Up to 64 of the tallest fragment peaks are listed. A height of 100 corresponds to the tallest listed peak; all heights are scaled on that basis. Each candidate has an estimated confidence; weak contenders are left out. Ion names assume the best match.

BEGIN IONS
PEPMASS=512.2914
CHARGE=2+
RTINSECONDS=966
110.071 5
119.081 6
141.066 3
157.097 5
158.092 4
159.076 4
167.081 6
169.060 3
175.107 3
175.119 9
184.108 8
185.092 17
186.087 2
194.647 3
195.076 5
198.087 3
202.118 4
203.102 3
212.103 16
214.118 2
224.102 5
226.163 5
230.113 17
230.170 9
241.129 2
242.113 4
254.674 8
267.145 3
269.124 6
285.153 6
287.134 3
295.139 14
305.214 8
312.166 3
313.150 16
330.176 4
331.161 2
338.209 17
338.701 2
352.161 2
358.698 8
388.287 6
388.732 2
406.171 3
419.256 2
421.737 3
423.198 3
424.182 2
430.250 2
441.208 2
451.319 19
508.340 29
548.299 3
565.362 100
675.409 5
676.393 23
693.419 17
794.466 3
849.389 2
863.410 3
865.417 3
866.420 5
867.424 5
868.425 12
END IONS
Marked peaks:
m/z 141.066: internal GT-H2O
m/z 158.092: internal QG-CO
m/z 159.076: internal GT
m/z 175.107: internal TT-CO
m/z 185.092: internal TT-H2O
m/z 186.087: internal QG
m/z 202.118: a3
m/z 203.102: internal TT
m/z 212.103: b3-H2O
m/z 230.113: b3
m/z 269.124: internal TQG-H2O
m/z 287.134: internal TQG
m/z 305.214: tag ion
m/z 313.150: b4-H2O
m/z 331.161: b4
m/z 338.701: y4-NH3++
m/z 388.732: y5-H2O++
m/z 441.208: b5-H2O
m/z 451.319: y1
m/z 508.340: y2
m/z 565.362: y3
m/z 675.409: y4-H2O
m/z 676.393: y4-NH3
m/z 693.419: y4
m/z 794.466: y5
Peptide call: AGTTQGGK(tmtpro), probability 99%
PTMs: a TMTpro tag on K8
Formula: C36[13C]7H75N11[15N]2O15
Calculated mass: 1022.5681 Da
Mass error: +0.1 ppm
Matched intensity: 61%
Protein match: E3 ubiquitin-protein ligase HUWE1 (Huwe1, Q7TMY8)
Organism: Mus musculus
Measured neutral mass: 1022.568 Da
Order taken from the database: A1-T3

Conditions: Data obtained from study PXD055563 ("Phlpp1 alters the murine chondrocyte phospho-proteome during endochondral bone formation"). In terms of species, the sample is from Mus musculus. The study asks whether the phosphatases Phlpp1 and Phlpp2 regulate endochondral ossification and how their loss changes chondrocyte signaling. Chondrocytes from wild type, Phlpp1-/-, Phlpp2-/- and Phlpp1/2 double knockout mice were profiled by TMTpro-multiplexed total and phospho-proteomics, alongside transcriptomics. The sample: material: chondrocytes; extract: total protein (unenriched); fraction: 02. Protein digestion was performed with trypsin. The peptides were measured on Orbitrap Fusion Lumos.